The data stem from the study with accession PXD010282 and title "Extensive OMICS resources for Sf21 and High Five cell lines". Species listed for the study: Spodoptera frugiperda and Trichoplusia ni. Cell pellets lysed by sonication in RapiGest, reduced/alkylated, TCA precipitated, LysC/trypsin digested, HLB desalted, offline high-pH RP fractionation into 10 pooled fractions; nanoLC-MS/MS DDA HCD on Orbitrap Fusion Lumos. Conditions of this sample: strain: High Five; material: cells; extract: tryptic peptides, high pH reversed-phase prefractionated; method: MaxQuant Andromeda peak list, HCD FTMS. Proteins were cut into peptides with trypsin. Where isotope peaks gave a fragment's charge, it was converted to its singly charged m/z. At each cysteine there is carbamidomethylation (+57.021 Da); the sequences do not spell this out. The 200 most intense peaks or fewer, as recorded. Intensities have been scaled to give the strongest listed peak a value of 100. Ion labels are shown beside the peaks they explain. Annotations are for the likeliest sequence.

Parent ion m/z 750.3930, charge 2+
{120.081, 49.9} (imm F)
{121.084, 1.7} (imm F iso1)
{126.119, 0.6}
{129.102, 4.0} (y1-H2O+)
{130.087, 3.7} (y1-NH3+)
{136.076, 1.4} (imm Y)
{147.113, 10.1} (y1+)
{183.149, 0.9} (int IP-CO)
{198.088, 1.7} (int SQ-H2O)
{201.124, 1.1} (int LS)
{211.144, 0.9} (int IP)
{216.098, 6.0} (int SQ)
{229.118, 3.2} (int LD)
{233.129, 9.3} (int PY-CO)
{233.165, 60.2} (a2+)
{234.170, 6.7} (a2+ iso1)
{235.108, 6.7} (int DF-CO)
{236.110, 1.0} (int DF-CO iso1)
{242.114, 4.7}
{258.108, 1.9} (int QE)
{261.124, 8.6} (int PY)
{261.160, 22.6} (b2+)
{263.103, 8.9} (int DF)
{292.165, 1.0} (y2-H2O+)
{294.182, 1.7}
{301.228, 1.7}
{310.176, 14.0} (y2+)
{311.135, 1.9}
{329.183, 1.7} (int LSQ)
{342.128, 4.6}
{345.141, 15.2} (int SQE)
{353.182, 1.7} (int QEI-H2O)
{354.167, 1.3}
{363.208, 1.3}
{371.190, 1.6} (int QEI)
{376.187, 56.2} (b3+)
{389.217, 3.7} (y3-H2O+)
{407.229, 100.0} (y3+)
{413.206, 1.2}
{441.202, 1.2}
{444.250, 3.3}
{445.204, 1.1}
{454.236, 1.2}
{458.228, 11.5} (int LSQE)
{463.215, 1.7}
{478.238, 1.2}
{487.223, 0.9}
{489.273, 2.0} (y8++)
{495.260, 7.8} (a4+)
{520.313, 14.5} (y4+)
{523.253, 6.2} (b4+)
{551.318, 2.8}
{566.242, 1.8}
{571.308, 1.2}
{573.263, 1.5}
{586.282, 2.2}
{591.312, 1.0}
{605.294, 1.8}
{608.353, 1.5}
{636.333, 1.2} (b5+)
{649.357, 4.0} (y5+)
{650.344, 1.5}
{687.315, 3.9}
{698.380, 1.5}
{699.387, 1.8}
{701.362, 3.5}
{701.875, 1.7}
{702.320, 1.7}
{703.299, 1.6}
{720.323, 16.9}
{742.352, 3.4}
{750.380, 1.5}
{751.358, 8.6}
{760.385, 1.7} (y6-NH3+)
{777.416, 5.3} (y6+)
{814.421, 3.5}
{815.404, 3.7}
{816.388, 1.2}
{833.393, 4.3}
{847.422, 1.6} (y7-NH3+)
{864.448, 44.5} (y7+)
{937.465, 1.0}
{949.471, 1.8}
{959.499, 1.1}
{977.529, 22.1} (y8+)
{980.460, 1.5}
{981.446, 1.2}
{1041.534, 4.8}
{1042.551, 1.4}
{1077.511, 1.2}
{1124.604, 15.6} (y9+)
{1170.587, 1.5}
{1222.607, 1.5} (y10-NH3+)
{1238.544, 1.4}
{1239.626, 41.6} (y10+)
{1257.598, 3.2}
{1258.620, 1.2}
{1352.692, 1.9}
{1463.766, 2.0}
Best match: FLDFLSQEIPYK (confidence 0.99)
Modified residues: none | Formula: C73H106N14O20 | Mass error: +0.4 ppm | Protein match: GTPase Era, mitochondrial (LOC113502407, A0A7E5WHX6) | Residues: 264-275 | Taxon: Trichoplusia ni | Measured neutral mass: 1498.771 Da